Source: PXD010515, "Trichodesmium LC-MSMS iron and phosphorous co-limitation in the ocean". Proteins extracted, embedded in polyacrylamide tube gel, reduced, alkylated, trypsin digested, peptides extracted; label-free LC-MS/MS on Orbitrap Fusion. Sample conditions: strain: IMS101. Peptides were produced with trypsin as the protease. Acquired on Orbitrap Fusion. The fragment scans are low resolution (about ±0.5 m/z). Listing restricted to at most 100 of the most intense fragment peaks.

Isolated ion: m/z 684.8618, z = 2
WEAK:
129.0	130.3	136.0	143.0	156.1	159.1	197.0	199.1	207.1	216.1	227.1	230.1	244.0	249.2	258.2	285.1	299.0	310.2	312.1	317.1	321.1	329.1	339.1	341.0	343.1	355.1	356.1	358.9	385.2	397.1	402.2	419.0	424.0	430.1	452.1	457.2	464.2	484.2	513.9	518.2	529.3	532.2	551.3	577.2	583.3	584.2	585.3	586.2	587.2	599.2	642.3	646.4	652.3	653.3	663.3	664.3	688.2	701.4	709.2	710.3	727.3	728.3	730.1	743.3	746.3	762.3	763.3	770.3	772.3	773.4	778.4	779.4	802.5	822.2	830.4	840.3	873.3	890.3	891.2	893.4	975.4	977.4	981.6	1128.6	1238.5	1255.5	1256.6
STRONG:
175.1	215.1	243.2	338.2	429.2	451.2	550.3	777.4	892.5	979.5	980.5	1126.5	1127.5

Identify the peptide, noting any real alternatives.
1. IEFSDNIVLYR: 0.99

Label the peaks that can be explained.
imm(Y) = 136.0; y1 = 175.1; a2 = 215.1; b2 = 243.2; y2-NH3 = 321.1; y2 = 338.2; y3 = 451.2; y3 iso1 = 452.1; y4-H2O = 532.2; y4 = 550.3; y4 iso1 = 551.3; y5-NH3 = 646.4; y5 = 663.3; b6-H2O = 688.2; y6 = 777.4; y6 iso1 = 778.4; y7 = 892.5; y7 iso1 = 893.4; y8 = 979.5; y8 iso1 = 980.5; y9 = 1126.5; y9 iso1 = 1127.5; y10 = 1255.5; y10 iso1 = 1256.6

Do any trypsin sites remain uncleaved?
No, none.

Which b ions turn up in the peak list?
b2.

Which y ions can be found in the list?
y1, y2, y3, y4, y5, y6, y7, y8, y9 and y10.

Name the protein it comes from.
ATPase (AAA+ superfamily)-like (Tery_3115, Q10ZS6), residues 814 to 824.